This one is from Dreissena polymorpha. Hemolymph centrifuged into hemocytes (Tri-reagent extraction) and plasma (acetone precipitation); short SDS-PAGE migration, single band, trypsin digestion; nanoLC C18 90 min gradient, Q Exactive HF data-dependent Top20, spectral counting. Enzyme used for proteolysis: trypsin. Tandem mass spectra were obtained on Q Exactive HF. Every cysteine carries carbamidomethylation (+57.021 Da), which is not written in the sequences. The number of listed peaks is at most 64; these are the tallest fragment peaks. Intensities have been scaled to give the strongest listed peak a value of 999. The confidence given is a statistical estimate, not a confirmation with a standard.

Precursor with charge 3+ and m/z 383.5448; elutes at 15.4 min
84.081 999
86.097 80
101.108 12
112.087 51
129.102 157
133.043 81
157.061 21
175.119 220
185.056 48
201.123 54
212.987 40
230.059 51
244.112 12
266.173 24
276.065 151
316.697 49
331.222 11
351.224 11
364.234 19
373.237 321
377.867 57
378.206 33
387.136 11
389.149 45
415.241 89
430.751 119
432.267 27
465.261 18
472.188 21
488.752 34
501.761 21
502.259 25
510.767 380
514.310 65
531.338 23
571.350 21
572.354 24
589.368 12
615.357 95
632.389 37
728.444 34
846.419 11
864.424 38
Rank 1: KCDLTVTRR - 99%
Bonds covered: 8 of 8
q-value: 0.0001
Observed mass: 1147.613 Da
Fragment annotation: 84.081 is imm. K-NH3, 510.767 is y8^2, 373.237 is y6^2, 175.119 is y1, 276.065 is int. CD, 430.751 is y7^2, 615.357 is y5-NH3, 415.241 is y3-NH3, 133.043 is imm. C(cam), 86.097 is imm. L/I, 514.310 is y4-NH3, 377.867 is precursor-NH3^3, 201.123 is int. TV, 112.087 is imm. R-NH3, 316.697 is y5^2, 389.149 is int. CDL, 632.389 is y5, 728.444 is y6-NH3, 432.267 is y3, 502.259 is y8-NH3^2, 266.173 is y4^2, 531.338 is y4, 501.761 is y8-H2O^2, 364.234 is y6-H2O^2, 101.108 is a1, 387.136 is b3-NH3, 331.222 is y2